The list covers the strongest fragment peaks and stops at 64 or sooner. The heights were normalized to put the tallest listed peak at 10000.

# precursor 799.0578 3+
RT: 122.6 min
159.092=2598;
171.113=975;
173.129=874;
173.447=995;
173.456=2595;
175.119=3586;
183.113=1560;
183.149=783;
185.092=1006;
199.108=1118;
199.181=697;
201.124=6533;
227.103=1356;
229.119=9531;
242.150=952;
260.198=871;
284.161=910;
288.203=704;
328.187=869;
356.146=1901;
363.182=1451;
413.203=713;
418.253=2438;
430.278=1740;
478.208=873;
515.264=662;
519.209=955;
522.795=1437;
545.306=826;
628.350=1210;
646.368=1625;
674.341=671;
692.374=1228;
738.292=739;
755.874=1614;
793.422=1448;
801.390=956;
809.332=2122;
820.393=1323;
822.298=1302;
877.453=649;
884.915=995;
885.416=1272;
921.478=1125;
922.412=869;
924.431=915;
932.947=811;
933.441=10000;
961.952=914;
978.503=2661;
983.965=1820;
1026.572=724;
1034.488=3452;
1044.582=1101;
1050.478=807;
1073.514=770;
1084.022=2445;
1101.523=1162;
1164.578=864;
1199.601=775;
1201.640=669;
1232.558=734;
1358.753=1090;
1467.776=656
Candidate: VEVTTPEEYMGDIIGDLN[Deamidated]SRR (prob. 95%)
Modified residues: deamidation on N18; Calculated mass: 2394.1373 Da; Precursor error: +6.0 ppm; Explained intensity: 60%; Cleavages seen: 12 of 20; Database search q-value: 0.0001; From protein: Elongation factor G (fusA, Q8R602); Protein positions: 608-628; Organism: Fusobacterium nucleatum; Observed mass: 2394.152 Da; Residues the ladder does not order: V1-E2, M10-D12, I13-D16, L17-N18, S19-R20
Peak identities:
933.441: y16^2
229.119: b2
201.124: a2
175.119: y1
1034.488: y18^2
1084.022: y19^2
418.253: y3
356.146: PEE internal
983.965: y17^2
646.368: y5
755.874: y13^2
522.795: y9^2
227.103: PE internal
820.393: y14^2
885.416: b8
628.350: y5-18
199.108: TP internal
1044.582: y9
884.915: y15^2
171.113: IG internal
801.390: y7-17
519.209: PEEY internal
924.431: y16-18^2
328.187: b3
1199.601: y11-17
1026.572: y9-18
674.341: y12^2

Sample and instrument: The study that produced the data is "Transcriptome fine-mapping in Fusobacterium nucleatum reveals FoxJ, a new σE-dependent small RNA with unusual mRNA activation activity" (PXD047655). Species sampled: Fusobacterium nucleatum subsp. nucleatum ATCC 23726. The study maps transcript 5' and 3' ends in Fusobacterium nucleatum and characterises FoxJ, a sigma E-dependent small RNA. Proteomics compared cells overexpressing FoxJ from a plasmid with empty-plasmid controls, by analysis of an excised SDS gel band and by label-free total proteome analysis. Sample conditions: strain: ATCC 23726; material: cells; genome: NZ_CP028109.1. Digest: trypsin. Fragmentation by HCD; spectra measured on Orbitrap Fusion.